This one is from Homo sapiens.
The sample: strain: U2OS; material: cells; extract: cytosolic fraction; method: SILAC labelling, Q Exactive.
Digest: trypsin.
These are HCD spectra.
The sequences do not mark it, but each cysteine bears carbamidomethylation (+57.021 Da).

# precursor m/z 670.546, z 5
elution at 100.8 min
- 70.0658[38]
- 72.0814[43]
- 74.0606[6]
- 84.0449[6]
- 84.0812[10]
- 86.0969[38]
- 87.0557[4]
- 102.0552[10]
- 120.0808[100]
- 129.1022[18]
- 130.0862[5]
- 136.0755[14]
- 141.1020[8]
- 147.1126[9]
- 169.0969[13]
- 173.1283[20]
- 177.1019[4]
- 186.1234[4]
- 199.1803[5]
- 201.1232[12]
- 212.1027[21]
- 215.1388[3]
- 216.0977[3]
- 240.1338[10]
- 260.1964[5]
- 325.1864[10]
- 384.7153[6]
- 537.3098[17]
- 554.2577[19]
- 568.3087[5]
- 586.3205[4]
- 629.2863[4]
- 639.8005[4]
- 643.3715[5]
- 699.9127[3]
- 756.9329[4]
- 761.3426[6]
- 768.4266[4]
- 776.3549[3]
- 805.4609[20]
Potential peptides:
  EKYGKDATNVGDEGGFAPNILENKEGLELLK 0.90
Mods: none | Formula: C147H234N38O51 | Calculated mass: 3347.6885 Da
Fragment matches:
m/z 70.0658: imm P
m/z 72.0814: imm V
m/z 74.0606: y1 2+
m/z 84.0449: imm E-H2O
m/z 84.0812: imm K-NH3
m/z 86.0969: imm L/I
m/z 87.0557: imm N
m/z 102.0552: a1
m/z 120.0808: imm F
m/z 129.1022: y1-H2O
m/z 130.0862: y1-NH3
m/z 136.0755: imm Y
m/z 141.1020: AP-CO internal
m/z 147.1126: y1
m/z 169.0969: AP internal
m/z 186.1234: GK internal
m/z 212.1027: PN internal
m/z 216.0977: TN internal
m/z 240.1338: b2-H2O
m/z 260.1964: y2
m/z 325.1864: PNI internal
m/z 537.3098: y14 3+
m/z 639.8005: b12 2+
m/z 643.3715: y11 2+
m/z 699.9127: y12 2+
m/z 756.9329: y13 2+
m/z 761.3426: b15 2+
m/z 805.4609: y14 2+